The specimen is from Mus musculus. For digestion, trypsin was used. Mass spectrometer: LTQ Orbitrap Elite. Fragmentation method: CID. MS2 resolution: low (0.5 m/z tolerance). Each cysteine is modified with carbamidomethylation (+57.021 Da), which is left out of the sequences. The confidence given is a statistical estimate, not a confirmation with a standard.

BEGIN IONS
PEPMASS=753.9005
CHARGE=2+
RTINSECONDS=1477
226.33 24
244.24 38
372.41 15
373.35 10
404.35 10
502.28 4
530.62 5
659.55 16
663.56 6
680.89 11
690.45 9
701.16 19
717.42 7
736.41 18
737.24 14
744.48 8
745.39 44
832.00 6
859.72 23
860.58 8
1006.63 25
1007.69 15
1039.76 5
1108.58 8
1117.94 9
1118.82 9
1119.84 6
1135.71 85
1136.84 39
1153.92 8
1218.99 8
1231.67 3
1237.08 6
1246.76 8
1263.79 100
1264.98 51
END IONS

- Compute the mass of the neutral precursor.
  Using (m/z − 1.00728) × 2, the mass is 1505.786 Da.

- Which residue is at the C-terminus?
  Residue: lysine (K).

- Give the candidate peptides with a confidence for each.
  NRTGTETVFEKPK
Probability correct: 0.99

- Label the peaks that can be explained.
  1263.79 b_11 | 1135.71 y_10 | 1264.98 b_11 13C | 745.39 parent-H2O++ | 1136.84 y_10 13C | 244.24 y_2 | 1006.63 b_9 | 226.33 y_2-H2O | 859.72 b_8 | 659.55 b_6 | 372.41 y_3 or b_3 | 1007.69 b_9 13C | 680.89 b_12++ | 1246.76 b_11-NH3 | 860.58 b_8 13C | 502.28 a_5

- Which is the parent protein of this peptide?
  Musculoskeletal embryonic nuclear protein 1 (Mustn1, Q99JI1), residues 61 to 73.

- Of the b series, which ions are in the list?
  b6, b8, b9, b11 and b12.

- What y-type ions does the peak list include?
  y2 and y10.

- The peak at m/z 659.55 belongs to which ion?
  m/z 659.55 is assigned as b_6, that is, the first 6 residues (NRTGTE), charge 1+.